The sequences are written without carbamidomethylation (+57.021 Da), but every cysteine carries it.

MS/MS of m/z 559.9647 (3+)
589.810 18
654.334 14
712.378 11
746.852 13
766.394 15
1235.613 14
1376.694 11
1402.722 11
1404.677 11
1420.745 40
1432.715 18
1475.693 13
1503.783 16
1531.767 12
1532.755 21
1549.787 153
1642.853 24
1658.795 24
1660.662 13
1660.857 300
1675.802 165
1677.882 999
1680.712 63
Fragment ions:
- 654.334: y11^2
- 1420.745: y12 +L
- 1549.787: y13 +E
- 1432.715: b12
- 1531.767: b13 +V
- 766.394: b13^2
- 1532.755: y13-17
- 1503.783: a13
- 1677.882: parent
Matches:
1. KELEGLQQLLQNVK, carrying a calcium ion in place of two protons (+37.947 Da) at an undetermined site (40%)
Observed mass: 1676.872 Da

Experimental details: organism=Homo sapiens. The study asks how hypoxia promotes glycolysis beyond HIF-1-driven transcription of glycolytic enzymes. Rate-limiting glycolytic enzymes were immunoprecipitated from Caco-2 intestinal epithelial cells kept in normoxia or hypoxia (1% O2), and their interactomes were analysed by mass spectrometry. Sample details: strain: Caco-2; material: cells. Protease: trypsin. Instrument = Q Exactive. Multiply charged fragments may be listed at their singly charged m/z, since the data were charge-deconvoluted.